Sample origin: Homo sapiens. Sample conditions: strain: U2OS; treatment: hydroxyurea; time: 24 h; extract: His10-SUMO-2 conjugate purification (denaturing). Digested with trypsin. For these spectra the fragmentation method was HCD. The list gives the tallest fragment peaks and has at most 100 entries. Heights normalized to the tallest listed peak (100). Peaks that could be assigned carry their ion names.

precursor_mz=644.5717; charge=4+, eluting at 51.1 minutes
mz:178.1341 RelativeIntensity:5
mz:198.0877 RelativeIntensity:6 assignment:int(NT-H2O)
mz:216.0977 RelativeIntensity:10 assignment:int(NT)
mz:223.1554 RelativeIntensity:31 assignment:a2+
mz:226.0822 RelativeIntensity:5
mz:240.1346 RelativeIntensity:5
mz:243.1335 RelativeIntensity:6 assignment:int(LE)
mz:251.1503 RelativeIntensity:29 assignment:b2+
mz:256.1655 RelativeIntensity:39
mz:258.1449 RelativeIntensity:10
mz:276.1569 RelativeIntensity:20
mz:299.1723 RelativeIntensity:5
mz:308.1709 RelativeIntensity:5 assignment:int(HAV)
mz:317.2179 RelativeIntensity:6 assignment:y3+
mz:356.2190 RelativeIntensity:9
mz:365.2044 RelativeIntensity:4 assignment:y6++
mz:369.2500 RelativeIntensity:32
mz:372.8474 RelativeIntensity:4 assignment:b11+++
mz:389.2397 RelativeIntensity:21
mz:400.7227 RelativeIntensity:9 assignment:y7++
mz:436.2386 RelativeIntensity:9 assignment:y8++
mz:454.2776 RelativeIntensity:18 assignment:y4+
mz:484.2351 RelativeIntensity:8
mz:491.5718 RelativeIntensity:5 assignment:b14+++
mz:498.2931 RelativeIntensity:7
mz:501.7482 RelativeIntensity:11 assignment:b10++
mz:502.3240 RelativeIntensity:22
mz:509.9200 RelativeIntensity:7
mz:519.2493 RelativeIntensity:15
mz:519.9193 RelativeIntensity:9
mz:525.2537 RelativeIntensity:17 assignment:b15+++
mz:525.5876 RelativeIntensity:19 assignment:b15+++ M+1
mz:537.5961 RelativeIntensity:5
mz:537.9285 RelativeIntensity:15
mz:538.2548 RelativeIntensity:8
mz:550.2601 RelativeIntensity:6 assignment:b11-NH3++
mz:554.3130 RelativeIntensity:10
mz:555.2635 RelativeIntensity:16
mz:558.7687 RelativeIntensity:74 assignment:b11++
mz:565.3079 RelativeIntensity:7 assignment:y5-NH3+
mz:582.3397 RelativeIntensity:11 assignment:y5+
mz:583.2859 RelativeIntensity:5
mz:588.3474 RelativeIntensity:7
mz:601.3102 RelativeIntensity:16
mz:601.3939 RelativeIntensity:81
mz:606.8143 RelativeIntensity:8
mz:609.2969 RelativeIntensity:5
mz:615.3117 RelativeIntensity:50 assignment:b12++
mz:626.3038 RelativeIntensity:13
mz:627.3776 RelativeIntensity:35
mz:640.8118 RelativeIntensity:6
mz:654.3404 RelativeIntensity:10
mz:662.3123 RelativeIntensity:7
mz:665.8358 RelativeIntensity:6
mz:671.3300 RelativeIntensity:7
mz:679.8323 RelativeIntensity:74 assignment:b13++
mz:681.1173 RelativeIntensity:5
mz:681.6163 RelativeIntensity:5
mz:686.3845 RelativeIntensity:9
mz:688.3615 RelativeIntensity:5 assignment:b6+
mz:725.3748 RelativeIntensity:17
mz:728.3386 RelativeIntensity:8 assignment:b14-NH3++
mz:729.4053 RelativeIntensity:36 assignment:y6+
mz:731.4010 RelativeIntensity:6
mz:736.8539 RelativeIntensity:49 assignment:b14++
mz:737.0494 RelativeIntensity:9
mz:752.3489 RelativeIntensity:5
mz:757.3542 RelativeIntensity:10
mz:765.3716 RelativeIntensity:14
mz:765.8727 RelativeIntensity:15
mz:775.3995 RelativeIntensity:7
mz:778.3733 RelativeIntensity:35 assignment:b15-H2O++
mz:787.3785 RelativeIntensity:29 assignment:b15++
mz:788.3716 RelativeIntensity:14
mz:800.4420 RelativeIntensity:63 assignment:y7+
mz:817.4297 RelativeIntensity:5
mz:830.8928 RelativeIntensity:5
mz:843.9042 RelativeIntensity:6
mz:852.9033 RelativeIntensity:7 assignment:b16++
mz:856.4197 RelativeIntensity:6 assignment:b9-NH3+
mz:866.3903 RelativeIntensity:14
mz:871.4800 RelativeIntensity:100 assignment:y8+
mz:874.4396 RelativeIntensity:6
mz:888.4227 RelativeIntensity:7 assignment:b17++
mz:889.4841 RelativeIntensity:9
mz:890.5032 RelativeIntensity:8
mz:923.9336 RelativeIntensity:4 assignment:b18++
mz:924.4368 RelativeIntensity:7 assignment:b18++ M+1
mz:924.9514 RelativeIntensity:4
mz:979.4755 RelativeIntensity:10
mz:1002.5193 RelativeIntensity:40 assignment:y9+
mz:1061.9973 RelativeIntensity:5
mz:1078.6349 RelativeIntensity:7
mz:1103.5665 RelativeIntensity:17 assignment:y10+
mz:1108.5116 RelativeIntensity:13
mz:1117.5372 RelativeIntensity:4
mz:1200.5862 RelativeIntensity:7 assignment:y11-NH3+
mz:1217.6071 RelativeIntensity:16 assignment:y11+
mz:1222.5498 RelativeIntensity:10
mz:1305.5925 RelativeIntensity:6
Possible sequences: {"HISHRGGAGENLENTMAAFQHAVK": 0.99}
Modified residues: none
Calculated monoisotopic mass: 2574.2510 Da
Explained intensity: 54%
Backbone bonds with an ion: 14 of 23
Taxon: Homo sapiens